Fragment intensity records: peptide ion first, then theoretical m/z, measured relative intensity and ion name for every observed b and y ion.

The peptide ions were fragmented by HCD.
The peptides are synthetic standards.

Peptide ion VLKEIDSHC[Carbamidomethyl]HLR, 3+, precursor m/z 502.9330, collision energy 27
175.1190(4) "y1"
213.1598(10) "b2"
288.2030(2) "y2"
293.1499(1) "y4^2"
341.2547(1) "b3"
361.6794(4) "y5^2"
405.1954(38) "y6^2"
425.2619(6) "y3"
461.7533(2) "b8^2"
462.7089(5) "y7^2"
519.2509(13) "y8^2"
541.7686(1) "b9^2"
583.3813(1) "b5"
583.7722(38) "y9^2"
585.2926(12) "y4"
610.2980(1) "b10^2"
647.8197(100) "y10^2"
666.8401(1) "b11^2"
698.4083(8) "b6"
704.3617(22) "y11^2"
722.3515(2) "y5"
785.4404(1) "b7"
809.3835(3) "y6"
922.4993(1) "b8"
924.4105(3) "y7"
1037.4945(2) "y8"
1166.5371(1) "y9"

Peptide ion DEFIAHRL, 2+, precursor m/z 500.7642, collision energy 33
132.1019(1) "y1"
245.0768(65) "b2"
248.6532(3) "y4^2"
288.2030(7) "y2"
305.1952(5) "y5^2"
378.7294(10) "y6^2"
392.1452(20) "b3"
425.2619(23) "y3"
443.2507(1) "y7^2"
496.2990(100) "y4"
505.2293(2) "b4"
609.3831(52) "y5"
756.4515(37) "y6"

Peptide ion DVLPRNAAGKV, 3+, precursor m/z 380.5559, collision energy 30
118.0863(21) "y1"
215.1026(38) "b2"
246.1812(22) "y2"
303.2027(15) "y3"
348.1954(37) "b6^2"
358.2141(4) "y7^2"
406.7405(100) "y8^2"
445.2769(6) "y5"
463.2825(74) "y9^2"
512.8167(7) "y10^2"
695.3835(46) "b6"
812.4737(22) "y8"

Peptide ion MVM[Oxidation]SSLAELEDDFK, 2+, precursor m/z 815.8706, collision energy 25
147.1128(25) "y1"
294.1812(18) "y2"
378.1516(48) "b3"
700.8162(54) "y12^2"
895.4044(27) "y7"
966.4415(93) "y8"
1079.5255(41) "y9"
1166.5576(20) "y10"
1253.5896(100) "y11"